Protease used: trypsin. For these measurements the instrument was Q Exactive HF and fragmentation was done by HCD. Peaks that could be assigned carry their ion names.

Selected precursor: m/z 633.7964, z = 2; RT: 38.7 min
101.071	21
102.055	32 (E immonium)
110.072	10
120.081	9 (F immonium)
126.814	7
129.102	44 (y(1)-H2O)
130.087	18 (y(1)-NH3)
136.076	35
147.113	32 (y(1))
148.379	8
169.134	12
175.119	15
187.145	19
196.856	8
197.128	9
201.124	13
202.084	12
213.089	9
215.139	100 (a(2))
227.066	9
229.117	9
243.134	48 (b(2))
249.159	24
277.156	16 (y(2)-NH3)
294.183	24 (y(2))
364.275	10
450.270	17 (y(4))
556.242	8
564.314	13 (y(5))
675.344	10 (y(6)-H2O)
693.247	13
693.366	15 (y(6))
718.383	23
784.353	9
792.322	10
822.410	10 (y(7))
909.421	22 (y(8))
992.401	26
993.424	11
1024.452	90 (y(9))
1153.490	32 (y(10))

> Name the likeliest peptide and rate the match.
IEDSEENGVFK (99%)

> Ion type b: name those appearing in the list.
b2.

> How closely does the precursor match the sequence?
The expected m/z is 633.7961, making the error +0.5 ppm.

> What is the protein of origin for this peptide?
Integrin-binding sialoprotein (IBSP, P21815), residues 28 to 38.

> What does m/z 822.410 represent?
Peak at m/z 822.410, assigned y(7): the last 7 residues (EENGVFK), charge 1+.